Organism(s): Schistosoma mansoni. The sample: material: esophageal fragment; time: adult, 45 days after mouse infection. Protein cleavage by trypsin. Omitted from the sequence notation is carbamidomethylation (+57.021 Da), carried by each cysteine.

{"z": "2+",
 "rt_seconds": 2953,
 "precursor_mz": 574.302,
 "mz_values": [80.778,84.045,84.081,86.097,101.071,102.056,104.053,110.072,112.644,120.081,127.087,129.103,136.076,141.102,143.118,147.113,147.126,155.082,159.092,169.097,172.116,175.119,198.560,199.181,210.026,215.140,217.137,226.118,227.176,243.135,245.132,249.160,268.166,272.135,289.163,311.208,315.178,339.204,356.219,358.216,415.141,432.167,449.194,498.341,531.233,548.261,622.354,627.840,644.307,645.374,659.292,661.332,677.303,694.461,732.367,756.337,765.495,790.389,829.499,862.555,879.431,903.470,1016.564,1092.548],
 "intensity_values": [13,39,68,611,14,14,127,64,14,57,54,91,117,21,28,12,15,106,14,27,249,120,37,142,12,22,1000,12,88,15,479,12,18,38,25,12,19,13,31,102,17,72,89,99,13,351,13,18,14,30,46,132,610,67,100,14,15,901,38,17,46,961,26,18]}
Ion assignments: y1 +R (175.119); y2 +N (289.163); y3 +C (449.194); y4 +V (548.261); y5 +E (677.303); y6 +L (790.389); y7 +I (903.470); y8 +I (1016.564); b2 +MI (245.132); b3 +I (358.216); y2-NH3 (272.135); y3-NH3 (432.167); y4-NH3 (531.233); y5-H2O (659.292); a2 (217.137); internal-II-CO (199.181); internal-LE-CO (215.140); internal-II (227.176); internal-LE (243.135); internal-ILE (356.219); immonium E-H2O (84.045); immonium L/I (86.097); immonium E (102.056); immonium M (104.053)
Candidate sequences:
1. MIILEVCNR (99%)
Modifications: only the fixed ones
Molecular formula: C48H86N14O14S2
Calculated monoisotopic mass: 1146.5889 Da
Bond coverage: 8 of 8
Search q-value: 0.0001
From protein: Arp2/3 complex 34 kDa subunit (G4VMP1)
Position in protein: 1-9
Order taken from the database: none